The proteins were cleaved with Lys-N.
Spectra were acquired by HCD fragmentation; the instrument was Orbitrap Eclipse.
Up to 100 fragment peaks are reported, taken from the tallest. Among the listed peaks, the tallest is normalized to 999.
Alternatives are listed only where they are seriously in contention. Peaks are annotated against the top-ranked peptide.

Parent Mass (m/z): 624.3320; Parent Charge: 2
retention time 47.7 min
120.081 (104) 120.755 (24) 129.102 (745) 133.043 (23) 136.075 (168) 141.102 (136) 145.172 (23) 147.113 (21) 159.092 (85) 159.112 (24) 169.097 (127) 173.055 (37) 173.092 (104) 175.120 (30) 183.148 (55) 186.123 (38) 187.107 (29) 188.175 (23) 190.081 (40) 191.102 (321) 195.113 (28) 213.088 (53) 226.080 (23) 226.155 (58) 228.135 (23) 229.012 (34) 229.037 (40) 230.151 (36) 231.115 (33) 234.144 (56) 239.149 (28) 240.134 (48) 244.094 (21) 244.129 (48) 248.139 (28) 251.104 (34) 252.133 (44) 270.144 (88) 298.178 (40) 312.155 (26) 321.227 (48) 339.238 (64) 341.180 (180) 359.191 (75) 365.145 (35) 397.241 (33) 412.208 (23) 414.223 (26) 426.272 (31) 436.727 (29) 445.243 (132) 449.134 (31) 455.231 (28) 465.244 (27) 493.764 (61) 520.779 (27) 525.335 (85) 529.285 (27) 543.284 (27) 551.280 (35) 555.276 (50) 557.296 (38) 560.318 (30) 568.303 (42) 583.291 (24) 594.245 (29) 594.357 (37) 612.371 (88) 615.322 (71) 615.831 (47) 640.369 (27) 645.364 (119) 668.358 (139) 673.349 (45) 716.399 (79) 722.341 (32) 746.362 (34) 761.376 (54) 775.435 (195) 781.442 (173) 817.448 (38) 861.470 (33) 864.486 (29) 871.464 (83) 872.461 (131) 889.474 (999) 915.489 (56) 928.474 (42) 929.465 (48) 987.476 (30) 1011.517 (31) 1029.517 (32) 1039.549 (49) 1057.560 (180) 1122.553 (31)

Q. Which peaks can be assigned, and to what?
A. y2 (191.102), y4 (359.191), b2 (226.155), b3 (339.238), b4 (426.272), b5 (525.335), b6 (612.371), b7 (775.435), b8 (889.474), b8^2+ (445.243), b9^2+ (493.764), b10 (1057.560), b10^2+ (529.285), y2-H2O (173.092), y3-H2O (244.129), y4-H2O (341.180), y5-H2O (455.231), b3-H2O (321.227), b6-H2O (594.357), b6-NH3^2+ (298.178), b8-H2O (871.464), b8-NH3 (872.461), b8-NH3^2+ (436.727), b10-H2O (1039.549), b10-NH3^2+ (520.779), precursor-H2O^2+ (615.322), precursor-NH3^2+ (615.831), internal PA-CO (141.102), internal SV-CO (159.112), internal PA (169.097), internal SV (187.107), internal SY (251.104), internal PAT-H2O (252.133), internal PAT (270.144), internal SYN (365.145), internal PISV (397.241), imm Y (136.075)

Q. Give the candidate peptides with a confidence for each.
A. KPISVSYNPATA [99%]